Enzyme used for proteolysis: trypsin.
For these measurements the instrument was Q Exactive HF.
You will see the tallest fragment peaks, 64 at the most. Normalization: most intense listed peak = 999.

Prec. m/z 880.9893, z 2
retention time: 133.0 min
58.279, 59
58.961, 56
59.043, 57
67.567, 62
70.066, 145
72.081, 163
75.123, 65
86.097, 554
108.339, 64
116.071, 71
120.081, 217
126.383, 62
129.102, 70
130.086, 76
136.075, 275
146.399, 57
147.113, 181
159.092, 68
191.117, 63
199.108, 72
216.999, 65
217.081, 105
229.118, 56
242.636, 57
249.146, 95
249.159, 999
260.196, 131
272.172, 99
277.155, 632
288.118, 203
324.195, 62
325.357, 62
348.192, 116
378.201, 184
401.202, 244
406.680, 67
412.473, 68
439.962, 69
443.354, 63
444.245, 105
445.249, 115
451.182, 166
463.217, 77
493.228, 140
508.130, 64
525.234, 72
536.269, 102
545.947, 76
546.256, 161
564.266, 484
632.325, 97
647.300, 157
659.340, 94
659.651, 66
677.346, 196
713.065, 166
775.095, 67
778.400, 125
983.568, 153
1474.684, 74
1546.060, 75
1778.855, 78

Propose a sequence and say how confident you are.
YITDALTPAEALEILK
Estimated probability: 0.99

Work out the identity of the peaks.
- 70.066: Imm-P
- 86.097: Imm-L/I
- 129.102: y1-H2O+
- 130.086: y1-NH3+
- 136.075: Imm-Y
- 147.113: y1+
- 199.108: internal TP
- 217.081: internal TD
- 249.159: a2+
- 260.196: y2+
- 277.155: b2+
- 288.118: internal TDA
- 378.201: b3+
- 401.202: internal ITDA
- 493.228: b4+
- 536.269: a5+
- 546.256: b5-H2O+
- 564.266: b5+
- 659.340: b6-H2O+
- 677.346: b6+
- 778.400: b7+
- 983.568: y9+

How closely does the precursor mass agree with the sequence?
m/z (calc) = 880.9877; error = +1.9 ppm.

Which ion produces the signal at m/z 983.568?
The ion y9+ accounts for m/z 983.568: the last 9 residues (PAEALEILK), charge 1+.